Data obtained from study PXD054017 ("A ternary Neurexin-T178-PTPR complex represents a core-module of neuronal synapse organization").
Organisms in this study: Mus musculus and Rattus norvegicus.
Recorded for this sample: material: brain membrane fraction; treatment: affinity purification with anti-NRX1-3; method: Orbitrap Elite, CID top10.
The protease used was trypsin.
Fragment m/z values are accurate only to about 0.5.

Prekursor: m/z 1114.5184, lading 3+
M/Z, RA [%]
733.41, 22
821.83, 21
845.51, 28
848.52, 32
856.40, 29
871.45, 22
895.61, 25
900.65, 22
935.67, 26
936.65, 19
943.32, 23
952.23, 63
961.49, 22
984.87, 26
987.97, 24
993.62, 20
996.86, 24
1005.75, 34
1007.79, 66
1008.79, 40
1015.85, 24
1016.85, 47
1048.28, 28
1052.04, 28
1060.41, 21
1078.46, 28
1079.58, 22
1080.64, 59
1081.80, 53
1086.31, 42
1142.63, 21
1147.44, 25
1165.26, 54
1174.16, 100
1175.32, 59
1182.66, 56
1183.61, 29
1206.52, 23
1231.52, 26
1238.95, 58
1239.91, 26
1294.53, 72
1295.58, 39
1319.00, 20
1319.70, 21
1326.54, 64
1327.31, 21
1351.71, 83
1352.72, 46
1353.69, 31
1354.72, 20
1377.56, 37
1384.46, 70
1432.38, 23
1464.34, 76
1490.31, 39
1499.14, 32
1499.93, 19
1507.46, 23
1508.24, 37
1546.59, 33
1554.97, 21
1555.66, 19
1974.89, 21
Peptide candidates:
#1 E[Methyl]AESC[Carbamidomethyl]DC[Carbamidomethyl]LQGFQLTHSLGGGTGSGM[Oxidation]GTLLISK	0.15
#2 EAE[Methyl]SC[Carbamidomethyl]DC[Carbamidomethyl]LQGFQLTHSLGGGTGSGM[Oxidation]GTLLISK	0.15
#3 EAESC[Carbamidomethyl]D[Methyl]C[Carbamidomethyl]LQGFQLTHSLGGGTGSGM[Oxidation]GTLLISK	0.05
#4 other	0.65
Same sequence; the site is what is uncertain.
Peaks accounted for for the leading candidate: 1351.71 y15 | 1294.53 y14 | 952.23 y20²⁺ | 1238.95 y25²⁺ | 1352.72 y15 isotope | 1295.58 y14 isotope | 1147.44 b10-NH3 | 895.61 y19²⁺ | 1319.00 y26²⁺